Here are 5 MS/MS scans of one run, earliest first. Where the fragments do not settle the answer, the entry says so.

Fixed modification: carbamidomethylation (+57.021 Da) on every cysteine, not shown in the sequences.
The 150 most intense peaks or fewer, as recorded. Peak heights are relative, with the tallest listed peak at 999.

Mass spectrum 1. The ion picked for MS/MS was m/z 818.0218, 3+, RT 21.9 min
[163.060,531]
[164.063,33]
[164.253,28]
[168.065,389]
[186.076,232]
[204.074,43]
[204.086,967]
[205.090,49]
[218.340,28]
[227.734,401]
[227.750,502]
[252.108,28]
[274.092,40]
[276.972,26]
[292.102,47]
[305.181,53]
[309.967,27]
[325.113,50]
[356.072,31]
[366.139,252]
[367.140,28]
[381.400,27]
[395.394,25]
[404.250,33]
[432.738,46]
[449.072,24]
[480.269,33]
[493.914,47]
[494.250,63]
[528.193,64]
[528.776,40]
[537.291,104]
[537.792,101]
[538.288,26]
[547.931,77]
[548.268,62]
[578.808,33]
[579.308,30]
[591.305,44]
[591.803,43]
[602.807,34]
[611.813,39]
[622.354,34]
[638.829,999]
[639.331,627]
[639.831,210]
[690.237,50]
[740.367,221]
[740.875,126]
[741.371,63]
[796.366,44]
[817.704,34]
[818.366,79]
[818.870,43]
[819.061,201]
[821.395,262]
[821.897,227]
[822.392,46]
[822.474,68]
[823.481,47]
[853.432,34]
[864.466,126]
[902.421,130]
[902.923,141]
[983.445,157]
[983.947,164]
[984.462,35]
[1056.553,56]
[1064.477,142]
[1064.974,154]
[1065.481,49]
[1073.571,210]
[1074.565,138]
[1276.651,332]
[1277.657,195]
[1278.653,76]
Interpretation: NHSLAFVGTK with an N-glycan of about 1378 Da, composition not settled
Posterior probability: 90%
Other possibilities: none
Peak annotations:
Y1++	638.83
ox HexNAc	204.09
Y1++ M+1	639.33
ox HexNAc-2H2O	168.07
Y1	1276.65
Y3++	821.40
ox HexHexNAc	366.14
ox HexNAc-H2O	186.08
Y3++ M+1	821.90
Y2++	740.37
Y1++ M+2	639.83
Y0	1073.57
Y1 M+1	1277.66
Y5++ M+1	983.95
Y5++	983.45
Y4++ M+1	902.92
Y0 M+1	1074.57
Y4++	902.42
Y2++ M+1	740.88
Y0++	537.29
Y0++ M+1	537.79
Y3+++	547.93
Y1 M+2	1278.65
y8	822.47
ox Hex2HexNAc	528.19
Y2++ M+2	741.37
Y2+++ M+1	494.25
Y3+++ M+1	548.27
y3	305.18
ox HexNAc M+1	205.09
Y2+++	493.91
y8 M+1	823.48
Y3++ M+2	822.39
y6	622.35
y4	404.25
y9++	480.27
ox HexHexNAc M+1	367.14
b2	252.11

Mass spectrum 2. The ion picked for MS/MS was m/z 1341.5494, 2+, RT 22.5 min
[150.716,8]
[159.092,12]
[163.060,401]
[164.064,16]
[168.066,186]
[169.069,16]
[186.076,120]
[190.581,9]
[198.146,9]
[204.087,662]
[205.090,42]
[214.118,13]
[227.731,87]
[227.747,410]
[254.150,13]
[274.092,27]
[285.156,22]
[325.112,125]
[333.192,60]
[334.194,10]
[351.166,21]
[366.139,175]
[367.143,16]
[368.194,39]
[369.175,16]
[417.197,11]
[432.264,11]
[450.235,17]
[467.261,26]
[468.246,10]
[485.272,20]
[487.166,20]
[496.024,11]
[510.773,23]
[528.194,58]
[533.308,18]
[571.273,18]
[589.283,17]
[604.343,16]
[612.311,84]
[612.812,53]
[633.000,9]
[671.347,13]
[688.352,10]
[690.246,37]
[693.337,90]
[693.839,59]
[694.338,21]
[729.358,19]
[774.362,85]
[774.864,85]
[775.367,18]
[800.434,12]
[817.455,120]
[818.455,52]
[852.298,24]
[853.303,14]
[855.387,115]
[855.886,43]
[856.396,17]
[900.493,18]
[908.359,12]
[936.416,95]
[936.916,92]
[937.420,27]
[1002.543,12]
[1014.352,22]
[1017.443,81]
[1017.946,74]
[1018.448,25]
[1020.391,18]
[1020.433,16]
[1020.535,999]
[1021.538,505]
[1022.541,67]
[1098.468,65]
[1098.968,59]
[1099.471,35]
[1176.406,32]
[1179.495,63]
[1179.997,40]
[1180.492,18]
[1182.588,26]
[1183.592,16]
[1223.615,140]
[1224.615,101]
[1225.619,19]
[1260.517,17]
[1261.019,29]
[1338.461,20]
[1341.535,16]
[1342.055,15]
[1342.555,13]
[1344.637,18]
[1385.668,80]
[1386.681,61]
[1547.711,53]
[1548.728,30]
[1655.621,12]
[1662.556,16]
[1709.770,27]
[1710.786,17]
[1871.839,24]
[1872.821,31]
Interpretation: VN[Glycan:HexNAc2Hex9]ATVWK
Posterior probability: 90%
Other possibilities: none
Error: +0.3 ppm
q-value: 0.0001
Peak annotations:
Y1	1020.54
ox HexNAc	204.09
Y1 M+1	1021.54
ox HexNAc-2H2O	168.07
ox HexHexNAc	366.14
Y2	1223.62
ox HexNAc-H2O	186.08
Y0	817.46
Y5++	855.39
Y2 M+1	1224.62
Y3++	693.34
Y4++	774.36
Y4++ M+1	774.86
Y2++	612.31
Y3	1385.67
Y1 M+2	1022.54
Y3 M+1	1386.68
y2	333.19
Y3++ M+1	693.84
ox Hex2HexNAc	528.19
Y4	1547.71
Y2++ M+1	612.81
Y0 M+1	818.46
Y5++ M+1	855.89
ox HexNAc M+1	205.09
b4-H2O	368.19
Y4 M+1	1548.73
Y5	1709.77
b5-H2O	467.26
Y1++	510.77
b3	285.16
Y3++ M+2	694.34
b5	485.27
Y2 M+2	1225.62
Y4++ M+2	775.37
y4	533.31
Y5 M+1	1710.79
ox HexNAc-2H2O M+1	169.07
ox HexHexNAc M+1	367.14
b4-NH3	369.18
y5	604.34
b6	671.35
b2	214.12
imm W	159.09
y3	432.26
b5-NH3	468.25
y2 M+1	334.19

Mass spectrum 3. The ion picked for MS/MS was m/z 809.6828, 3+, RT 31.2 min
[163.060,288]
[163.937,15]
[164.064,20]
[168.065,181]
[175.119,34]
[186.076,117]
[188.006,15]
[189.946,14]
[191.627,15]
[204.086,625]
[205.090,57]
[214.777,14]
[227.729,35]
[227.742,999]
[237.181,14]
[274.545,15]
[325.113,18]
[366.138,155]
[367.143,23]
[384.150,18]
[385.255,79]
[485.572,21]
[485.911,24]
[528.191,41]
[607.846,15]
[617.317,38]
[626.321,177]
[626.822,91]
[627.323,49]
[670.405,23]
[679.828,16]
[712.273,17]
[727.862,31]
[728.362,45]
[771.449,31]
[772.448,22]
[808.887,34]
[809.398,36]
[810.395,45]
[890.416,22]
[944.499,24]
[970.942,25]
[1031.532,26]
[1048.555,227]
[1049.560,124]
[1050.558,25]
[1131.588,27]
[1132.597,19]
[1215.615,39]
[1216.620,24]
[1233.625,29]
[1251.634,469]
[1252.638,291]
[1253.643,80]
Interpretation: N[Glycan:HexNAc2Hex6]YTWVPIR
Posterior probability: 90%
Other possibilities: none
Error: +0.3 ppm
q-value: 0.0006
Peak annotations:
ox HexNAc	204.09
Y1	1251.63
Y1 M+1	1252.64
Y0	1048.56
ox HexNAc-2H2O	168.07
Y1++	626.32
ox HexHexNAc	366.14
Y0 M+1	1049.56
ox HexNAc-H2O	186.08
Y1++ M+1	626.82
Y1 M+2	1253.64
y3	385.26
ox HexNAc M+1	205.09
Y1++ M+2	627.32
Y2++ M+1	728.36
ox Hex2HexNAc	528.19
y1	175.12
Y2++	727.86
y6	771.45
Y5++	970.94
Y0 M+2	1050.56
Y2+++ M+1	485.91
y5	670.41
ox HexHexNAc M+1	367.14
y6 M+1	772.45
Y2+++	485.57

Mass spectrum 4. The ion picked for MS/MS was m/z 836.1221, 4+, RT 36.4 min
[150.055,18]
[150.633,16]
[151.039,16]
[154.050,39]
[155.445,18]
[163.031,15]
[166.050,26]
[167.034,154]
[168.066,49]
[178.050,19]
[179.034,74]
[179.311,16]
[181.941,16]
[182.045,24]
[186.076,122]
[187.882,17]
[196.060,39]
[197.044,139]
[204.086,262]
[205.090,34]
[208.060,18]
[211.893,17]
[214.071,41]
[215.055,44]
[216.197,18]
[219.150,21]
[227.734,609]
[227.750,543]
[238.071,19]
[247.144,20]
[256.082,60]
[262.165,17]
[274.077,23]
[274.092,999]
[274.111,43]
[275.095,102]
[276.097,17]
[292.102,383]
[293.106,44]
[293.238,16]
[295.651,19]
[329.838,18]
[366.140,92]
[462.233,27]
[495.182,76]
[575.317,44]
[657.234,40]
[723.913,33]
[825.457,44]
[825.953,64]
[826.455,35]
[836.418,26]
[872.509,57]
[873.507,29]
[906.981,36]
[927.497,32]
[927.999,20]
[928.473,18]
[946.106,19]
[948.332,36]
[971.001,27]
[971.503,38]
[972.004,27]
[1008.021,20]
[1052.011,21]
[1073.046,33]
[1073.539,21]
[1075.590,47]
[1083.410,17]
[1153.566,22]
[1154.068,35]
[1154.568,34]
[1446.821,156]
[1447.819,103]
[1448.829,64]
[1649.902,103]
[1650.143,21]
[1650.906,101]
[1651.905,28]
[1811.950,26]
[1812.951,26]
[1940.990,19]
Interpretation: unknown

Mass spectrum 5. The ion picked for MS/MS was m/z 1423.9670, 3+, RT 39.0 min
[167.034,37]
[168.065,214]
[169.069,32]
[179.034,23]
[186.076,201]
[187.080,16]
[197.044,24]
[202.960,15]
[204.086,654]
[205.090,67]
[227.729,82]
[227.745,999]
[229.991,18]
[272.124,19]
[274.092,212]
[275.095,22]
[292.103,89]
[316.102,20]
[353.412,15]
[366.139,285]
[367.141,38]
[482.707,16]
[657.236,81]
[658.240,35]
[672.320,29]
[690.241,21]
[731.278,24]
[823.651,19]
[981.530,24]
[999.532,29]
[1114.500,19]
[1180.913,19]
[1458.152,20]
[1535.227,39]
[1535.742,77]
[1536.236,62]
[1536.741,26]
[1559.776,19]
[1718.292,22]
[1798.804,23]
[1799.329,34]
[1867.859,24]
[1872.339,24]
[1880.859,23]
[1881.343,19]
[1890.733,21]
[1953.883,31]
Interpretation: unknown

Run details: Proteins were digested with trypsin. Fragmentation type: HCD.